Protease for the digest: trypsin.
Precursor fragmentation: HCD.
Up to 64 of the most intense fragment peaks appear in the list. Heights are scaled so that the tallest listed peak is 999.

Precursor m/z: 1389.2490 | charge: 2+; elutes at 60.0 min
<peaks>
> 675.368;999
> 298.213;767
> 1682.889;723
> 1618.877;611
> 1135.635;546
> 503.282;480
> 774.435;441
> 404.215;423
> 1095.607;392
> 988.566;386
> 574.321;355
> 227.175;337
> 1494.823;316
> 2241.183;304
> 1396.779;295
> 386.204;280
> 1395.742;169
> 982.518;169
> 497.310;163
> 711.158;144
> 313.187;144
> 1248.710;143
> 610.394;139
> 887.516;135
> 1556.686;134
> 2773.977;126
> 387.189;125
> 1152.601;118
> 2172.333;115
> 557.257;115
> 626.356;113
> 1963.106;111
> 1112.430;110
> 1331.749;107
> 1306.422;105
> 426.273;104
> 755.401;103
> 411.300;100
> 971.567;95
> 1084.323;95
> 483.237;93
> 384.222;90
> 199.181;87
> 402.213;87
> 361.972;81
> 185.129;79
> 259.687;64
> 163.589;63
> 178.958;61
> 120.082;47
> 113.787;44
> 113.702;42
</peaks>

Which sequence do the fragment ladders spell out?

From precursor m/z 1389.2490 and charge 2+, the neutral mass comes to 2776.483 Da.

y series, read from the C-terminus, starting from water plus a proton (19.018):
y 404.215: +385.197 = an unassigned stretch
y 503.282: +99.067 = V
y 574.321: +71.039 = A
y 675.368: +101.047 = T
y 774.435: +99.067 = V
y 887.516: +113.081 = L/I
y 988.566: +101.050 = T
y 1135.635: +147.069 = F
y 1248.710: +113.075 = L/I
y 1395.742: +147.032 = M(+15.99)
y 1494.823: +99.081 = V
y 1682.889: +188.066 = possibly G + M, or S + T (order not shown)
Gap from the last y ion to MH+: 1094.60 = an unassigned stretch

For the b series, read from the N-terminus and start from a proton (1.007):
b2 227.175: +226.168 = possibly L/I + L/I
b3 298.213: +71.038 = A
b4 411.300: +113.087 = L/I
b6 610.394: +199.094 = possibly A + Q (order not shown)
b 982.518: +372.124 = an unassigned stretch
b 1095.607: +113.089 = L/I

The steps fix [gap 226.168]AL[gap 199.094][gap 372.124]L[gap 188.066]VM(+15.99)LFTLVTAV[gap 385.197], where a mass stands for residues that they leave open. L is written for L/I.

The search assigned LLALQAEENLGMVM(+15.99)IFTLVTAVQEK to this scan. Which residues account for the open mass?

LL accounts for the 226.168 gap (calc. 226.168).
QA accounts for the 199.094 gap (calc. 199.096).
EEN accounts for the 372.124 gap (calc. 372.128).
GM accounts for the 188.066 gap (calc. 188.062).
QEK accounts for the 385.197 gap (calc. 385.196).
Whole peptide: calculated 2776.475 Da, measured 2776.483.

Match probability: 99%
Peak labels: 120.08 is imm F, 185.13 is int(LA), 199.18 is a2, 227.18 is b2, 298.21 is b3, 313.19 is int(ALQ), 384.22 is int(ALQA), 386.20 is y3-H2O, 387.19 is y3-NH3, 404.22 is y3, 411.30 is b4, 426.27 is int(LALQ), 503.28 is y4, 574.32 is y5, 610.39 is b6, 675.37 is y6, 774.44 is y7, 887.52 is y8, 982.52 is b9, 988.57 is y9, 1095.61 is b10, 1135.64 is y10, 1248.71 is y11, 1331.75 is y12-CH4SO, 1395.74 is y12, 1494.82 is y13, 1618.88 is y15-CH4SO, 1682.89 is y15